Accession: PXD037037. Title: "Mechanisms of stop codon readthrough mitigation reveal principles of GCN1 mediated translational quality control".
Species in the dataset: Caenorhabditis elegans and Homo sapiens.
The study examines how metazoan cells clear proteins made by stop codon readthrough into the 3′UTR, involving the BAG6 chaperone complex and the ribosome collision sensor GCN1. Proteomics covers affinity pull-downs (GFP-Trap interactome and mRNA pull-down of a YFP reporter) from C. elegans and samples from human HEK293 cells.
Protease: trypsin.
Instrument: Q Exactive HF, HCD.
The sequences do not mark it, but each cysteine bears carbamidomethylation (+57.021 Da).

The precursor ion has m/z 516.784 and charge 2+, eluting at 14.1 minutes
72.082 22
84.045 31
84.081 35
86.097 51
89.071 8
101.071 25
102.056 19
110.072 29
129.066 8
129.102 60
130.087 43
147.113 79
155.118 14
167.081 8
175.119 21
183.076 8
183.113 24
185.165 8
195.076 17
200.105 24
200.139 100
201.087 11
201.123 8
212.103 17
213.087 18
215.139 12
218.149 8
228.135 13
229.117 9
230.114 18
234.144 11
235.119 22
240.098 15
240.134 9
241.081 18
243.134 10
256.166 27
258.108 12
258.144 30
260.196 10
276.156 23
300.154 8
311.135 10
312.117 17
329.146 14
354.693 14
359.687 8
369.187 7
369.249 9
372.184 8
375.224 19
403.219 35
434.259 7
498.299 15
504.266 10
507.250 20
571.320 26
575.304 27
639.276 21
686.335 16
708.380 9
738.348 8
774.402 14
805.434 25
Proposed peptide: NLPHHSLSK (0.99)
Modifications: none | Formula: C45H73N15O13 | Share of listed intensity explained: 44% | Backbone bonds with an ion: 7 of 8 | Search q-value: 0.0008 | Protein: Nucleolar protein 56 (nol-56, Q21276) | Residues: 138-146 | Measured neutral mass: 1031.553 Da
Matched peaks:
72.082 22 ?
84.045 31 ?
84.081 35 imm K-NH3
86.097 51 imm L/I
89.071 8 ?
101.071 25 ?
102.056 19 ?
110.072 29 imm H
129.066 8 ?
129.102 60 y1-H2O
130.087 43 y1-NH3
147.113 79 y1
155.118 14 ?
167.081 8 ?
175.119 21 ?
183.076 8 ?
183.113 24 ?
185.165 8 ?
195.076 17 ?
200.105 24 ?
200.139 100 a2
201.087 11 ?
201.123 8 ?
212.103 17 ?
213.087 18 ?
215.139 12 ?
218.149 8 ?
228.135 13 b2
229.117 9 ?
230.114 18 ?
234.144 11 y2
235.119 22 ?
240.098 15 ?
240.134 9 ?
241.081 18 ?
243.134 10 ?
256.166 27 ?
258.108 12 ?
258.144 30 ?
260.196 10 ?
276.156 23 ?
300.154 8 b5 2+
311.135 10 ?
312.117 17 ?
329.146 14 ?
354.693 14 y6 2+
359.687 8 ?
369.187 7 ?
369.249 9 ?
372.184 8 ?
375.224 19 ?
403.219 35 y7 2+
434.259 7 y4
498.299 15 ?
504.266 10 ?
507.250 20 ?
571.320 26 y5
575.304 27 ?
639.276 21 ?
686.335 16 b6
708.380 9 y6
738.348 8 ?
774.402 14 ?
805.434 25 y7
Looks chimeric with: QEAQAEVEK (2+), giving b2 258.108, y2 276.156, b3 329.146, y3 375.224, y4 504.266, y5 575.304, y7 774.402